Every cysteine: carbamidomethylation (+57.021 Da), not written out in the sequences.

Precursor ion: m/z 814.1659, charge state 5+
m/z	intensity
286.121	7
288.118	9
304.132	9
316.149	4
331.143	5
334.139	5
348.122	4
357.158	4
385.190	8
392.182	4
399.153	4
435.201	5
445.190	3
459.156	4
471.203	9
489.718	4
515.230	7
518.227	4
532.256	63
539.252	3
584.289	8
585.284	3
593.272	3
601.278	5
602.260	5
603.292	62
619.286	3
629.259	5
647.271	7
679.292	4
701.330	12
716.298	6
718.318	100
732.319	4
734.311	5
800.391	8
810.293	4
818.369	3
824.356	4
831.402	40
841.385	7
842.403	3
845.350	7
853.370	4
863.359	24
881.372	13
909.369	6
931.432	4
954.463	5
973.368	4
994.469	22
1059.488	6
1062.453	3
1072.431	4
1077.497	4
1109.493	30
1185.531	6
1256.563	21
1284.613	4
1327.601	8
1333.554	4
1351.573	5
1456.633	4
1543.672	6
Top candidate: AMTVDESFPVCNIGAEICAVVMESEAFDYLDAPMER
Reliability: 99%
Modified residues: only the fixed ones | Molecular formula: C174H268N42O60S5 | Calculated mass: 4065.7814 Da | Mass error: +2.9 ppm | Explained intensity: 81% | Backbone bonds with an ion: 18 of 35 | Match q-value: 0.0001 | Precursor neutral mass: 4065.793 Da | Order taken from the database: A1-T3, V4-D5, P9-V10, C11-N12, I13-E23, M34-R36
Matched peaks: 286.121 [b3-H2O] | 288.118 [internal SEA] | 304.132 [b3] | 316.149 [internal TVD] | 331.143 [internal CAV] | 334.139 [internal AFD] | 348.122 [internal MES] | 357.158 [internal PVC] | 385.190 [b4-H2O] | 392.182 [internal DYL] | 435.201 [y3] | 445.190 [internal TVDE] | 471.203 [internal PVCN] | 515.230 [y4-NH3] | 518.227 [b5] | 532.256 [y4] | 539.252 [internal FDYL] | 584.289 [internal PVCNI] | 585.284 [y5-H2O] | 603.292 [y5] | 629.259 [b6-H2O] | 647.271 [b6] | 716.298 [b7-H2O] | 718.318 [y6] | 734.311 [b7] | 831.402 [y7] | 863.359 [b8-H2O] | 881.372 [b8] | 994.469 [y8] | 1059.488 [b10-H2O] | 1077.497 [b10] | 1109.493 [y9] | 1256.563 [y10] | 1327.601 [y11] | 1333.554 [b12-H2O] | 1351.573 [b12] | 1456.633 [y12] | 1543.672 [y13]

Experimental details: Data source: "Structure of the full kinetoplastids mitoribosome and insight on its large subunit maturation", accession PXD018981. Species listed for the study: Leishmania tarentolae and Trypanosoma cruzi cruzi. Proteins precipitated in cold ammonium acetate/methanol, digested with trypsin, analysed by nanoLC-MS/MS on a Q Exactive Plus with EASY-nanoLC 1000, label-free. Proteins were digested with trypsin.